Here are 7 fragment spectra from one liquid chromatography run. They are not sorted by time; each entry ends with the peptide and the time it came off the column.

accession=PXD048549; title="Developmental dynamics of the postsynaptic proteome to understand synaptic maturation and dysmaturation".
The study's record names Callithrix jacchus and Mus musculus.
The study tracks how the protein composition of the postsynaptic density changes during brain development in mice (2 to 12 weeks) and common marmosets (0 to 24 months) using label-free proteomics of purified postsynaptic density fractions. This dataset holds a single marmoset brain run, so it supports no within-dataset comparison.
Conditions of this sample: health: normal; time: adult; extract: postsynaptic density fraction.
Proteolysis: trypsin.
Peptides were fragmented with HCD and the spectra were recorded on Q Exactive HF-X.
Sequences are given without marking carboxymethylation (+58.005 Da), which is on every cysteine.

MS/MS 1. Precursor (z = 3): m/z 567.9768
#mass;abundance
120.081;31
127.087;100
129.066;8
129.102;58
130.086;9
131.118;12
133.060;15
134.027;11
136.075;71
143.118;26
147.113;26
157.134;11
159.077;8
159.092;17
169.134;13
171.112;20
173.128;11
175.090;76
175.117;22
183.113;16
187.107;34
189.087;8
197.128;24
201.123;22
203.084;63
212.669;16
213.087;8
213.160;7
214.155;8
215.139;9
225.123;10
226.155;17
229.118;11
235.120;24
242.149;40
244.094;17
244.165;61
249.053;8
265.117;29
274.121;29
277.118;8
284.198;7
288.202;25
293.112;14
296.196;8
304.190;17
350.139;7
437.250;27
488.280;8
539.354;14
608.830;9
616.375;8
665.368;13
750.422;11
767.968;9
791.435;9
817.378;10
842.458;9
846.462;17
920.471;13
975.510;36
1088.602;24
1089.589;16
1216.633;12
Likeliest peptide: AMAVLQIETEKAELR
Confidence: 0.99
Explained peaks:
* 175.090 = a2
* 175.117 = y1
* 203.084 = b2
* 274.121 = b3
* 284.198 = internal AVL
* 288.202 = y2
* 488.280 = y4
* 608.830 = y10^2
* 616.375 = y5
* 665.368 = y11^2
* 750.422 = y13^2
* 846.462 = y7
* 975.510 = y8
* 1088.602 = y9
* 1216.633 = y10
tR = 196.4 min

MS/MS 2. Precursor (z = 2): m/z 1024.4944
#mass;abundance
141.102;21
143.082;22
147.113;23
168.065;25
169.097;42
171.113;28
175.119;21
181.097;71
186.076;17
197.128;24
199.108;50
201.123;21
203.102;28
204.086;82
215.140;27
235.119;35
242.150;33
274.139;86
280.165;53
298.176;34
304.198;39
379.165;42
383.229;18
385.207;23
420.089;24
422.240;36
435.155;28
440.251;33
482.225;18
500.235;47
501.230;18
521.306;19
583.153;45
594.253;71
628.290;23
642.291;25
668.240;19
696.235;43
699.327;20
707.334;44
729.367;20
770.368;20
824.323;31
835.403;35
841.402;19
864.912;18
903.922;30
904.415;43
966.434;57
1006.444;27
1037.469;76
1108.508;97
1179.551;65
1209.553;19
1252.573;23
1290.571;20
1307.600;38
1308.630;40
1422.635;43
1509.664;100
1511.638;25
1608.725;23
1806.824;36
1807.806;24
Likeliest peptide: AAVPTVSDQAAAMQLSQCAK
Confidence: 0.99
Explained peaks:
* 143.082 = b2
* 147.113 = y1
* 171.113 = internal AV
* 181.097 = internal PT-18
* 197.128 = internal VP
* 199.108 = internal PT
* 201.123 = y2-17
* 242.150 = b3
* 280.165 = internal VPT-18
* 298.176 = internal VPT
* 379.165 = y3
* 385.207 = internal PTVS
* 422.240 = b5-18
* 440.251 = b5
* 500.235 = internal PTVSD
* 521.306 = b6-18
* 594.253 = y5
* 628.290 = internal PTVSDQ
* 707.334 = y6
* 835.403 = y7
* 903.922 = y17^2
* 966.434 = y8
* 1037.469 = y9
* 1108.508 = y10
* 1179.551 = y11
* 1290.571 = y12-17
* 1307.600 = y12
* 1422.635 = y13
* 1509.664 = y14
* 1608.725 = y15
* 1806.824 = y17
tR = 198.0 min

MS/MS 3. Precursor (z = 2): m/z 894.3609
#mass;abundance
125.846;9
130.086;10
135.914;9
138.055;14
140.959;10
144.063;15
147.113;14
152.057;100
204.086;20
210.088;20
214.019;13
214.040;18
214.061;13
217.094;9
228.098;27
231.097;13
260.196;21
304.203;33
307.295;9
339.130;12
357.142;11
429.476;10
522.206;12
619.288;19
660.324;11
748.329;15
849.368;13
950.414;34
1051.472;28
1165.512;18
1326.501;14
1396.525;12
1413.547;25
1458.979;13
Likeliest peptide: GSTESCNTTTEDEDLK
Confidence: 0.99
Explained peaks:
* 130.086 = y1-17
* 147.113 = y1
* 228.098 = b3-18
* 260.196 = y2
* 357.142 = b4-18
* 619.288 = y5
* 748.329 = y6
* 849.368 = y7
* 950.414 = y8
* 1051.472 = y9
* 1165.512 = y10
* 1326.501 = y11
* 1396.525 = y12-17
* 1413.547 = y12
tR = 105.2 min

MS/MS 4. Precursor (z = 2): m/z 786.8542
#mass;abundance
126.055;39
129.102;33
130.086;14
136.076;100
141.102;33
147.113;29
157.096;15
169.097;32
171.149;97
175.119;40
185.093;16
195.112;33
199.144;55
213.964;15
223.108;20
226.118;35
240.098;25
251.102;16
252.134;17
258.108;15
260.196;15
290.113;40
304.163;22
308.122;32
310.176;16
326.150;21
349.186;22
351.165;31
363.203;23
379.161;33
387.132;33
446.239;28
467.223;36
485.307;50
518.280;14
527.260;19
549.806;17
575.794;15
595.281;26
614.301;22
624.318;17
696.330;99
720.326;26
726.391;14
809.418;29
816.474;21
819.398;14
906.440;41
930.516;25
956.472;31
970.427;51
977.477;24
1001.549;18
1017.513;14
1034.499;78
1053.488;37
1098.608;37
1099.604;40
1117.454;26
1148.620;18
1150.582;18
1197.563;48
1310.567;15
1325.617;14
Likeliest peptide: VVEQM[+15.9949]CITQYER
Confidence: 0.99
Explained peaks:
* 136.076 = imm(Y)
* 171.149 = a2
* 175.119 = y1
* 199.144 = b2
* 304.163 = y2
* 310.176 = b3-18
* 467.223 = y3
* 595.281 = y4
* 696.330 = y5
* 809.418 = y6
* 970.427 = y7
* 1117.454 = y8
* 1310.567 = y10-64
tR = 167.7 min

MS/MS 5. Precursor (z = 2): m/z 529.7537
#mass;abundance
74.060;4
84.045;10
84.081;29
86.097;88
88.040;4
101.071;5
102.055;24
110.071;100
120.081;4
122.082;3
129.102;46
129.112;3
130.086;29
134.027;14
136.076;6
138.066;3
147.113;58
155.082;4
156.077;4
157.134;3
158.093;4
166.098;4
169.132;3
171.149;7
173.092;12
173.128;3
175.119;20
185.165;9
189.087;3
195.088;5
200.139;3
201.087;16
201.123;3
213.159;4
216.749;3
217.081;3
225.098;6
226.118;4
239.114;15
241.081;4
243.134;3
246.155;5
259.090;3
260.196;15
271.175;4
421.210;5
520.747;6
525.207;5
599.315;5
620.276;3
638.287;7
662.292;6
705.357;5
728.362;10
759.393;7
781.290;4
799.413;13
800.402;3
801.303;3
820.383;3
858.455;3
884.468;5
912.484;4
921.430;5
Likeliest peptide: HTDGNLCIK
Confidence: 0.90
Explained peaks:
* 74.060 = imm(T)
* 84.081 = imm(K-17)
* 86.097 = imm(L/I)
* 88.040 = imm(D)
* 110.071 = imm(H)
* 129.102 = y1-18
* 130.086 = y1-17
* 147.113 = y1
* 189.087 = internal TD-28
* 217.081 = internal TD
* 239.114 = b2
* 260.196 = y2
* 421.210 = y3
* 520.747 = p-18^2
* 525.207 = b5
* 620.276 = b6-18
* 638.287 = b6
* 705.357 = y6
* 781.290 = b7-18
* 820.383 = y7
* 921.430 = y8
tR = 32.6 min

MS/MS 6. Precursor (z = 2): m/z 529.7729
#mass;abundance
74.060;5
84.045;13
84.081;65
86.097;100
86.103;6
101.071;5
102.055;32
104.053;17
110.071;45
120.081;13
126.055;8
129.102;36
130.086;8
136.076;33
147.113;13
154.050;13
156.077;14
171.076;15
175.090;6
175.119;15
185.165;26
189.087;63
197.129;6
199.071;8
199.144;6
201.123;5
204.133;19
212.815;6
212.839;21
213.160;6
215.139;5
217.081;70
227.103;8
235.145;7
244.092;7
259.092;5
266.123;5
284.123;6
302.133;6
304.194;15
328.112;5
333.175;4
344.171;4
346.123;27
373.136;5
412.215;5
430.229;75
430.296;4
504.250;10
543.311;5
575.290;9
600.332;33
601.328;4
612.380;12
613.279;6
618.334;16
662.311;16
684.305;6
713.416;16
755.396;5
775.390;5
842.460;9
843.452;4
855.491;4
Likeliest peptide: SEELGLPEGK
Confidence: 0.99
Explained peaks:
* 84.045 = imm(E-18)
* 84.081 = imm(K-17)
* 86.097 = imm(L/I)
* 102.055 = imm(E)
* 129.102 = y1-18
* 130.086 = y1-17
* 147.113 = y1
* 189.087 = a2
* 199.071 = b2-18
* 204.133 = y2
* 217.081 = b2
* 227.103 = internal PE
* 259.092 = internal EE
* 284.123 = internal PEG
* 328.112 = b3-18
* 333.175 = y3
* 346.123 = b3
* 412.215 = y4-18
* 430.229 = y4
* 543.311 = y5
* 600.332 = y6
* 713.416 = y7
* 842.460 = y8
tR = 141.2 min

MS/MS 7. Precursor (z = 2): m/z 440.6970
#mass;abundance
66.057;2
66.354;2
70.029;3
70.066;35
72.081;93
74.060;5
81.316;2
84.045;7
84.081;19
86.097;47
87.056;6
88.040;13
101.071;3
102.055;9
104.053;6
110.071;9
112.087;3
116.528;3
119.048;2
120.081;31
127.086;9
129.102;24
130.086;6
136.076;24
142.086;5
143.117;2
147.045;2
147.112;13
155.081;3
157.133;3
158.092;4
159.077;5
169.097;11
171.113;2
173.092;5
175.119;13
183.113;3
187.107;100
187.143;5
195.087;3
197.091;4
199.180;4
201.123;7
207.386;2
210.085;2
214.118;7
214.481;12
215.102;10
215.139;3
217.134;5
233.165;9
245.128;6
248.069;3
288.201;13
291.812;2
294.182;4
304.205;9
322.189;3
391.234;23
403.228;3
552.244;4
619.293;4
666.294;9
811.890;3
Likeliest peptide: DVNCPFK
Confidence: 0.98
Explained peaks:
* 70.066 = imm(P)
* 72.081 = imm(V)
* 84.081 = imm(K-17)
* 87.056 = imm(N)
* 88.040 = a1
* 120.081 = imm(F)
* 129.102 = y1-18
* 130.086 = y1-17
* 147.112 = y1
* 187.107 = a2
* 197.091 = b2-18
* 214.118 = internal VN
* 215.102 = b2
* 217.134 = internal PF-28
* 245.128 = internal PF
* 294.182 = y2
* 391.234 = y3
* 552.244 = y4
* 666.294 = y5
tR = 123.1 min